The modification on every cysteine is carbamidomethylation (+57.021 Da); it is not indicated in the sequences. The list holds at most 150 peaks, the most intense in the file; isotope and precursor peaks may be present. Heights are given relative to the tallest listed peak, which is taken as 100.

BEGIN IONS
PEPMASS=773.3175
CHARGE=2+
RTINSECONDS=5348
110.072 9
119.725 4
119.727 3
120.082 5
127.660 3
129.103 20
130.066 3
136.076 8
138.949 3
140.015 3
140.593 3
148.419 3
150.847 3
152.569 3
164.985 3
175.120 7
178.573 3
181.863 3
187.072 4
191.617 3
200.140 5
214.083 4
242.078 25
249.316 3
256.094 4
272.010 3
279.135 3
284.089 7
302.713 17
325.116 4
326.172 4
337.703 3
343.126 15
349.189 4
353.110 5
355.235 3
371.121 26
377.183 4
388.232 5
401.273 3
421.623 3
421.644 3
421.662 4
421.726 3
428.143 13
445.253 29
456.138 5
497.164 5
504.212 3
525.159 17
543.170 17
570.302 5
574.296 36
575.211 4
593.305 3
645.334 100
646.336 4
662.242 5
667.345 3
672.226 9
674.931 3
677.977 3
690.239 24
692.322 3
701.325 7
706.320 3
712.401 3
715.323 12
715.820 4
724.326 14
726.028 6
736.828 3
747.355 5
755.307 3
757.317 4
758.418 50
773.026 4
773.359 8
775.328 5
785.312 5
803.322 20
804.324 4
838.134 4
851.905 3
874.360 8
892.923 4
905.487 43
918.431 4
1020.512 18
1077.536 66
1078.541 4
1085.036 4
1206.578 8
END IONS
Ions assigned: {"175.12": "y1", "388.23": "y4", "445.25": "y5", "574.30": "y6", "645.33": "y7", "758.42": "y8", "905.49": "y9", "1020.51": "y10", "1077.54": "y11", "1206.58": "y12", "242.08": "b3-H3PO4", "371.12": "b4-H3PO4", "428.14": "b5-H3PO4", "543.17": "b6-H3PO4", "690.24": "b7-H3PO4", "803.32": "b8-H3PO4", "874.36": "b9-H3PO4", "724.33": "prec-H3PO4++", "187.07": "internal GE", "120.08": "Imm-F", "646.34": "y7 isotope", "804.32": "b8-H3PO4 isotope", "1078.54": "y11 isotope"}
First choice: DS(+79.97)GEGDFLAEGGGVR (0.99)
Mods: phosphorylation on S2 | Bond coverage: 10 of 14 | Taxon: Homo sapiens | Neutral mass: 1544.620 Da | Peptide ends: one end was not made by the enzyme | Order not fixed by the main ion series: D1-G3, G12-V14

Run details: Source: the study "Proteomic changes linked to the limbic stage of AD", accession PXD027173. The sample under study is from Homo sapiens. Recorded for this sample: material: brain tissue, perirhinal cortex; clinical group: Alzheimer's disease (Braak stage III-IV); extract: Fe(III)-IMAC phosphopeptide enrichment. The enzyme used for digestion was trypsin. The instrument in this experiment was Q Exactive HF; ions were fragmented by HCD.